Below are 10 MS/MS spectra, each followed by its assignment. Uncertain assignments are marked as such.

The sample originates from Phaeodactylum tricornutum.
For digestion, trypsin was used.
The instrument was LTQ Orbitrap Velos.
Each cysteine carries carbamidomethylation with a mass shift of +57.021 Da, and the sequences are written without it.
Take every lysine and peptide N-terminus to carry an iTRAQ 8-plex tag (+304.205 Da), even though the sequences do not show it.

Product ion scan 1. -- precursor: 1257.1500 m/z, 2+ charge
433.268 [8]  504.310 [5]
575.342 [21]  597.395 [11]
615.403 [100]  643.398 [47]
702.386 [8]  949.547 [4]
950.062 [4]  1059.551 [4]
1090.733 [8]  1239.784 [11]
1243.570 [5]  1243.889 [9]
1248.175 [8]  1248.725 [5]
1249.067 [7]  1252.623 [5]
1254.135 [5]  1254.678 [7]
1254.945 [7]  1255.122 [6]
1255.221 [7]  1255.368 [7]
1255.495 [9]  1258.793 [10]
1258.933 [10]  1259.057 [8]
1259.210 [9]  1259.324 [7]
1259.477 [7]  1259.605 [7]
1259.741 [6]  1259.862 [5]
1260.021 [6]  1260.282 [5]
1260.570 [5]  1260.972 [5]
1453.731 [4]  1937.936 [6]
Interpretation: QAAPCVLFFDELDSIAQQR as its M+1 isotope [likely, 80%]
Assigned peaks: 433.27 [b1] | 504.31 [b2] | 575.34 [b3] | 702.39 [y6] | 1059.55 [y9] | 1453.73 [b10] | 1937.94 [y16]

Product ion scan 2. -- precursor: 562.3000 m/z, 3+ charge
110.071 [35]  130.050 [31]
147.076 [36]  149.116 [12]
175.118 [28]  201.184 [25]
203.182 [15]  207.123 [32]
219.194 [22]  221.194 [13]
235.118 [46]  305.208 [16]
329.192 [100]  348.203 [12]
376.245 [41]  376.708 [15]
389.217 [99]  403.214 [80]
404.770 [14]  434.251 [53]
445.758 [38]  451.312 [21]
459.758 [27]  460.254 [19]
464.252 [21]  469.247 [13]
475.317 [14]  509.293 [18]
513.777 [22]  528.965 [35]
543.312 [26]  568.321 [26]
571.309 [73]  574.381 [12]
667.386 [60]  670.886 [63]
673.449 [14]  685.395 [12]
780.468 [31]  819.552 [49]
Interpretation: EHPHIVVGT(ph)PGR as its M+2 isotope [near certain, 99%]
Bonds covered: 7 of 11
Species: Phaeodactylum tricornutum
Residues whose order the peaks leave open: P3-H4, V7-T9, P10-G11
Assigned peaks: 110.07 [imm(H)] | 175.12 [y1] | 207.12 [internal HP-CO] | 235.12 [internal HP] | 329.19 [y3] | 348.20 [internal PHI] | 403.21 [b4(2+)] | 434.25 [b1] | 459.76 [b5(2+)] | 469.25 [y5-H3PO4] | 509.29 [b6(2+)] | 528.97 [precursor-H3PO4(3+)] | 543.31 [a2] | 568.32 [y6-H3PO4] | 571.31 [b2] | 667.39 [y7-H3PO4] | 780.47 [y8-H3PO4]

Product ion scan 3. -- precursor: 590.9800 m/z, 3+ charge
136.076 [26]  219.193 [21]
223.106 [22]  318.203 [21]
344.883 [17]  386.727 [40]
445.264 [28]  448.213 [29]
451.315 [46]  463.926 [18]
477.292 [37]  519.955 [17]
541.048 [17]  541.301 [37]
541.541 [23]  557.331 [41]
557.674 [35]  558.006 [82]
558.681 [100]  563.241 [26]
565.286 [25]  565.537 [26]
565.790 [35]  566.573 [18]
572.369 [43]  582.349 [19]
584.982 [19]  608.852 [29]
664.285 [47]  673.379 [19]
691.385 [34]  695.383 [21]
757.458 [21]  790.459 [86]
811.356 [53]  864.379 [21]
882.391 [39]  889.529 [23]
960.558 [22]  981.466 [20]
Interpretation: TTPSVVAFTN(deam)SGER [near certain, 98%]
Bonds covered: 7 of 13
Species: Phaeodactylum tricornutum
Residues whose order the peaks leave open: T1-S4, S11-R14
Assigned peaks: 448.21 [y4] | 563.24 [y5] | 664.29 [y6] | 673.38 [b4-H2O] | 691.39 [b4] | 790.46 [b5] | 811.36 [y7] | 864.38 [y8-H2O] | 882.39 [y8] | 889.53 [b6] | 960.56 [b7] | 981.47 [y9]

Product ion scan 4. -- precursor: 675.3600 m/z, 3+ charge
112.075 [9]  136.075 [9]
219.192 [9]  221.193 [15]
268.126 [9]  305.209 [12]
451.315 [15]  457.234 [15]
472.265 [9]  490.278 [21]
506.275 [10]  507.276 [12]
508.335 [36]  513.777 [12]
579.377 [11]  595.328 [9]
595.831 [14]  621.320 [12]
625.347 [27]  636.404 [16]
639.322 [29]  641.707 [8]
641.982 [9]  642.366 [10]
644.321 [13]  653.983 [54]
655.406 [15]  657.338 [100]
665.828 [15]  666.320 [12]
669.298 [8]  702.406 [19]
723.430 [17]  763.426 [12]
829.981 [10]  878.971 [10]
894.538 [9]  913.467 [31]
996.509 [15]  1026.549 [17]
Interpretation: S(ph)QSILISGESGAGK as its M+2 isotope [toss-up, 50%]; SQS(ph)ILISGESGAGK as its M+2 isotope [toss-up, 50%]
Too few site-determining ions to place the modification firmly.
Species: Phaeodactylum tricornutum
Assigned peaks for the first candidate: 305.21 [whole tag] | 451.32 [y1] | 508.34 [y2] | 579.38 [y3] | 636.40 [y4] | 669.30 [b3-H2O] | 702.41 [b4-H3PO4] | 723.43 [y5] | 913.47 [b5] | 996.51 [y8] | 1026.55 [b6]

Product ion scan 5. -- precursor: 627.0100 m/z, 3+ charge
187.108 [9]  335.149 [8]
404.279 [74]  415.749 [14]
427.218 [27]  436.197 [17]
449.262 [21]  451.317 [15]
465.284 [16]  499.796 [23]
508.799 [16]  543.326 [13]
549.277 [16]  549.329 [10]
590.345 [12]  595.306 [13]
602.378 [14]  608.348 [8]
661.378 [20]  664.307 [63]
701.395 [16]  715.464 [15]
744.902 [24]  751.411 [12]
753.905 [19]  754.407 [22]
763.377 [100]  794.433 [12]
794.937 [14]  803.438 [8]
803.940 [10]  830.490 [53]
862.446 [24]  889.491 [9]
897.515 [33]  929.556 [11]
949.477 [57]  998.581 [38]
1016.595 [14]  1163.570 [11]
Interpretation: VPTIDVSVVDLTCR as its M+1 isotope [near certain, 99%]
Bonds covered: 11 of 13
Species: Phaeodactylum tricornutum
Residues whose order the peaks leave open: P2-T3, C13-R14
Assigned peaks: 187.11 [internal VS] | 335.15 [y2] | 404.28 [b1] | 427.22 [internal PTID] | 436.20 [y3] | 549.28 [y4] | 602.38 [b3] | 664.31 [y5] | 715.46 [b4] | 763.38 [y6] | 830.49 [b5] | 862.45 [y7] | 929.56 [b6] | 949.48 [y8] | 998.58 [b7-H2O] | 1016.60 [b7] | 1163.57 [y10]

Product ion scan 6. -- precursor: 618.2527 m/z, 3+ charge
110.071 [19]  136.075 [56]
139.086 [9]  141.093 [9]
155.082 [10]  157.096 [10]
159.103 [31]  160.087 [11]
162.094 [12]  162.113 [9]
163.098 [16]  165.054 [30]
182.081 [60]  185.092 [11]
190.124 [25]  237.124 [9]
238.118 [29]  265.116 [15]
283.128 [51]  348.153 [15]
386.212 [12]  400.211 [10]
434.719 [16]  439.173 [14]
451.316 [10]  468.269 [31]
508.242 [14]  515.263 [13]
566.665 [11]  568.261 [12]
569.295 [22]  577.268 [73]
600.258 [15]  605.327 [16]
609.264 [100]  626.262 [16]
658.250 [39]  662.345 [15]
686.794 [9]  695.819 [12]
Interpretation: YHGHS(ph)M(ox)SDPGTTY [very likely, 90%]; YHGHSM(ox)S(ph)DPGTTY [long shot, 10%]
Too few site-determining ions to place the modification firmly.
Bonds covered: 7 of 12
Species: Phaeodactylum tricornutum
Residues whose order the peaks leave open: S5-D8, P9-T11
Assigned peaks for the first candidate: 110.07 [imm(H)] | 136.08 [imm(Y)] | 182.08 [y1] | 265.12 [y2-H2O] | 283.13 [y2] | 400.21 [b4(2+)] | 434.72 [b5-H3PO4(2+)] | 468.27 [b1] | 508.24 [b6-H3PO4(2+)] | 605.33 [b2] | 609.26 [b8-H3PO4(2+)] | 658.25 [b8(2+)] | 662.35 [b3]

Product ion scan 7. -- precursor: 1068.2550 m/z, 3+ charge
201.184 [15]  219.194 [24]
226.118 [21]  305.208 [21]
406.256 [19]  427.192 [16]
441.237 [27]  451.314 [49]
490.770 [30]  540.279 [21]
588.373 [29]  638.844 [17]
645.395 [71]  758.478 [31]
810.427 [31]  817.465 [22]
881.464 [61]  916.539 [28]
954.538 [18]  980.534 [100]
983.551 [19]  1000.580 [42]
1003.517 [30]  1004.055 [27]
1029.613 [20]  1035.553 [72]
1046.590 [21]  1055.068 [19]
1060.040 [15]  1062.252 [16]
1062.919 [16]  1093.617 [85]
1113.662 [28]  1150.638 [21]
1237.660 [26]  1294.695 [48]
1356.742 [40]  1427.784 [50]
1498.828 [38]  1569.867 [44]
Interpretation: TGM(ox)TVAVIGSGPAGLAAADQLNQLGHK as its M+1 isotope [near certain, 99%]
Bonds covered: 18 of 26
Species: Phaeodactylum tricornutum
Residues whose order the peaks leave open: G2-V5, P12-L15, D19-Q20, N22-Q23
Assigned peaks: 226.12 [internal GPA] | 406.26 [b1] | 451.31 [y1] | 588.37 [y2] | 645.40 [y3] | 758.48 [y4] | 810.43 [b5] | 817.47 [b6-CH4SO] | 881.46 [b6] | 916.54 [b7-CH4SO] | 954.54 [y16(2+)] | 980.53 [b7] | 983.55 [y6-NH3] | 1000.58 [y6] | 1029.61 [b8-CH4SO] | 1046.59 [precursor-CH4SO(3+)] | 1055.07 [y19(2+)] | 1062.25 [precursor-NH3(3+)] | 1093.62 [b8] | 1113.66 [y7] | 1150.64 [b9] | 1237.66 [b10] | 1294.70 [b11] | 1356.74 [y9] | 1427.78 [y10] | 1498.83 [y11] | 1569.87 [y12]

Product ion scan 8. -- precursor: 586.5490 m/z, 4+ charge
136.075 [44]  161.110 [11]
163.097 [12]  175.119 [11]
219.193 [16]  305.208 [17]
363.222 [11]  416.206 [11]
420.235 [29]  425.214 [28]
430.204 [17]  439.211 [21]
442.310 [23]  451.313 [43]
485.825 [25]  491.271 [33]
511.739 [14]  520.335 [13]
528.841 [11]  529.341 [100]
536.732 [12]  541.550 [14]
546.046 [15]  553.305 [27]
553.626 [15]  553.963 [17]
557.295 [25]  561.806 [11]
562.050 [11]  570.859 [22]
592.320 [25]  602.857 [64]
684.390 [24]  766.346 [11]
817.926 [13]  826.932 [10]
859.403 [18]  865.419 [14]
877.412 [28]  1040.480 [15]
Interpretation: DATQ(deam)S(ph)SYM(ox)SSKK as its M+1 isotope [likely, 80%]
Assigned peaks: 136.08 [imm(Y)] | 305.21 [whole tag] | 420.24 [b1] | 442.31 [y2(2+)] | 451.31 [y1] | 485.83 [y3(2+)] | 491.27 [b2] | 520.34 [y4-H2O(2+)] | 529.34 [y4(2+)] | 561.81 [precursor-H3PO4(4+)] | 570.86 [y5-CH4SO(2+)] | 592.32 [b3] | 602.86 [y5(2+)] | 684.39 [y6(2+)] | 826.93 [y9-H3PO4(2+)] | 877.41 [b6-H3PO4] | 1040.48 [b7-H3PO4]

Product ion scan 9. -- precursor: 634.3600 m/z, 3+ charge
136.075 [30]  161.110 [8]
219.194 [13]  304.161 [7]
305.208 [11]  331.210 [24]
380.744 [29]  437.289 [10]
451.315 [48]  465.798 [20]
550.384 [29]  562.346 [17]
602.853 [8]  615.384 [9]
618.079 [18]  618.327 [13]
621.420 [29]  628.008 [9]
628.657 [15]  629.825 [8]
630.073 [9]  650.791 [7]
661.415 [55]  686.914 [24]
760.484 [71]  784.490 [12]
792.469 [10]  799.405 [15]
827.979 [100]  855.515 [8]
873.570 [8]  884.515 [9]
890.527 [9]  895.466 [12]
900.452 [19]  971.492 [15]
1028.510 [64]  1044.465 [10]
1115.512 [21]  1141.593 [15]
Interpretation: ASVVVIGATNRPNAID [near certain, 99%]
Bonds covered: 10 of 15
Species: Phaeodactylum tricornutum
Residues whose order the peaks leave open: A1-V3, N10-R11, P12-A14
Assigned peaks: 562.35 [b3] | 661.42 [b4] | 686.91 [b11(2+)] | 760.48 [b5] | 799.41 [y7] | 827.98 [b14(2+)] | 873.57 [b6] | 884.52 [b15(2+)] | 900.45 [y8] | 971.49 [y9] | 1028.51 [y10] | 1141.59 [y11]

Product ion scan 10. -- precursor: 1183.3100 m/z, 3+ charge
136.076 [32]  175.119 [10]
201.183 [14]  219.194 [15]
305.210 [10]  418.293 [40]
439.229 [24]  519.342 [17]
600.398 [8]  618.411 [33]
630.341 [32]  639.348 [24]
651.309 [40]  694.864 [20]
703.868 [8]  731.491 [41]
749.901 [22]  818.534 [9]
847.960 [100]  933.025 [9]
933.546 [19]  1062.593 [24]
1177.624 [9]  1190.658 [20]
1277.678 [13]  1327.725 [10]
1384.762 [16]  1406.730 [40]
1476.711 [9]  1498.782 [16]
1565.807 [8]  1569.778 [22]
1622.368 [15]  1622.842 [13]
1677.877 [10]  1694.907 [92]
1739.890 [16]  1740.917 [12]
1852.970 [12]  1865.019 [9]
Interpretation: LTVLSDEQSEYIGIPVNGPFKPDTYR as its M+1 isotope [near certain, 99%]
Bonds covered: 20 of 25
Species: Phaeodactylum tricornutum
Residues whose order the peaks leave open: P15-V16, P19-K21, P22-D23, T24-Y25
Assigned peaks: 136.08 [imm(Y)] | 175.12 [y1] | 305.21 [whole tag] | 418.29 [b1] | 439.23 [y3] | 519.34 [b2] | 600.40 [b3-H2O] | 618.41 [b3] | 651.31 [y5] | 731.49 [b4] | 749.90 [y10(2+)] | 818.53 [b5] | 847.96 [y12(2+)] | 933.03 [y14(2+)] | 933.55 [b6] | 1062.59 [b7] | 1190.66 [b8] | 1277.68 [b9] | 1327.73 [y8] | 1384.76 [y9] | 1406.73 [b10] | 1498.78 [y10] | 1569.78 [b11] | 1677.88 [y12-NH3] | 1694.91 [y12] | 1739.89 [b13] | 1852.97 [b14] | 1865.02 [y14]